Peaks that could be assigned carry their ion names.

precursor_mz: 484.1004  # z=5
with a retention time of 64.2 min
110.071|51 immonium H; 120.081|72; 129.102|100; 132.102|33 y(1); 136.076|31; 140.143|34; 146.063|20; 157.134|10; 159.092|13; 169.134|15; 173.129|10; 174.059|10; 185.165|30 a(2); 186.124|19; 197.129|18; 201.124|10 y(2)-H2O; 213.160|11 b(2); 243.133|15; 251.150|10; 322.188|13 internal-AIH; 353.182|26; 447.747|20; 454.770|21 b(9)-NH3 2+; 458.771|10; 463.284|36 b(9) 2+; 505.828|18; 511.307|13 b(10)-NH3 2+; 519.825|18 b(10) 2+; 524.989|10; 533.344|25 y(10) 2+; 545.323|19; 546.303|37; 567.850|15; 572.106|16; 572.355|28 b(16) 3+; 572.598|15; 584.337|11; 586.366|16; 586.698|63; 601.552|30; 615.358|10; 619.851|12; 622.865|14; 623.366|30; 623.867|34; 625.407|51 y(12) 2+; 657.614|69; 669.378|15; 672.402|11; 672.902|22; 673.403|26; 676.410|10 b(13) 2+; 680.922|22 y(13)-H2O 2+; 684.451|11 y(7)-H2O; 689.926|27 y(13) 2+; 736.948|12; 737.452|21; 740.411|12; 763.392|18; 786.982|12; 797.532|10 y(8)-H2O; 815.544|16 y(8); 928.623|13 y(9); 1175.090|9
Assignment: VLRLKGSGNLEAIHIIKKLGGSL
Confidence: very likely, 90%
Competing matches: none
Mods: none | Intensity explained: 31% | Protein's organism: Homo sapiens | Neutral mass: 2415.466 Da | Residues the ladder does not order: V1-L2, R3-N9, A12-I13, K17-S22

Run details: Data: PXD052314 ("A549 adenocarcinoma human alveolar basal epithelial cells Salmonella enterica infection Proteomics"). The study's record names Escherichia coli and Homo sapiens. The peptides were analyzed without enzymatic digestion. Precursors were fragmented using HCD; instrument: Orbitrap Exploris 480.